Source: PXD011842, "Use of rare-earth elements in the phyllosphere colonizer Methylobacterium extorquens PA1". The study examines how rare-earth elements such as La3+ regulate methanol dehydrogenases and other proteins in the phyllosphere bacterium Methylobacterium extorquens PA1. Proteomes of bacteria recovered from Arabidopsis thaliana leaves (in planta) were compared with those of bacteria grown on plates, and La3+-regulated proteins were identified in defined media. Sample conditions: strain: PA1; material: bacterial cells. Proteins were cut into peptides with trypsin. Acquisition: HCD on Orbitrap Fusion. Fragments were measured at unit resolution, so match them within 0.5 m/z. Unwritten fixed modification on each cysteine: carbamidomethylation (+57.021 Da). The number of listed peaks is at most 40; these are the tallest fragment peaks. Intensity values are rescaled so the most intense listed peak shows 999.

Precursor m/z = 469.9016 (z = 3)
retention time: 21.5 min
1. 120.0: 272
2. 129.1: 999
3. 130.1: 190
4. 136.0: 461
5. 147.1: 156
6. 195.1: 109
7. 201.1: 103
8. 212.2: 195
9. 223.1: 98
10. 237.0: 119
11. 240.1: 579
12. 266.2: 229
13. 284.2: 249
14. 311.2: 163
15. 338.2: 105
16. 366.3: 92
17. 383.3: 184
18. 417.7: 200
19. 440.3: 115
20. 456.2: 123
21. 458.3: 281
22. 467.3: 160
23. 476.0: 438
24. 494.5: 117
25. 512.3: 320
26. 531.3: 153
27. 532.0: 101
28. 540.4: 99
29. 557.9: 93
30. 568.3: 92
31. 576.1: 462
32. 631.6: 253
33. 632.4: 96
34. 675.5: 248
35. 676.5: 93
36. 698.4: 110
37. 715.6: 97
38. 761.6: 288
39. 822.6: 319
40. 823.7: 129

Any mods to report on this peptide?
No, none to report.

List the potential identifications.
EQAEKFYEVHK
Probability: 99%

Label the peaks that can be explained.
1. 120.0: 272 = imm(F)
2. 129.1: 999 = y1-H2O
3. 130.1: 190 = ?
4. 136.0: 461 = imm(Y)
5. 147.1: 156 = y1
6. 195.1: 109 = ?
7. 201.1: 103 = ?
8. 212.2: 195 = ?
9. 223.1: 98 = ?
10. 237.0: 119 = ?
11. 240.1: 579 = b2-H2O
12. 266.2: 229 = y2-H2O
13. 284.2: 249 = y2
14. 311.2: 163 = b3-H2O
15. 338.2: 105 = y5^2
16. 366.3: 92 = y3-NH3
17. 383.3: 184 = y3
18. 417.7: 200 = ?
19. 440.3: 115 = ?
20. 456.2: 123 = ?
21. 458.3: 281 = b4
22. 467.3: 160 = ?
23. 476.0: 438 = y7^2
24. 494.5: 117 = ?
25. 512.3: 320 = y4
26. 531.3: 153 = ?
27. 532.0: 101 = ?
28. 540.4: 99 = y8^2
29. 557.9: 93 = ?
30. 568.3: 92 = b5-H2O
31. 576.1: 462 = y9^2
32. 631.6: 253 = b10^2
33. 632.4: 96 = ?
34. 675.5: 248 = y5
35. 676.5: 93 = y5 M+1
36. 698.4: 110 = ?
37. 715.6: 97 = ?
38. 761.6: 288 = ?
39. 822.6: 319 = y6
40. 823.7: 129 = y6 M+1

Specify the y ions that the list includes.
y1, y2, y3, y4, y5, y6, y7, y8 and y9.

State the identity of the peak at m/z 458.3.
The peak at m/z 458.3 belongs to b4, i.e. the first 4 residues (EQAE), charge 1+.

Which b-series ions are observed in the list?
b4 and b10.

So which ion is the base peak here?
The ion at m/z 129.1 is y1-H2O, corresponding to the last residue (K), charge 1+ after loss of water.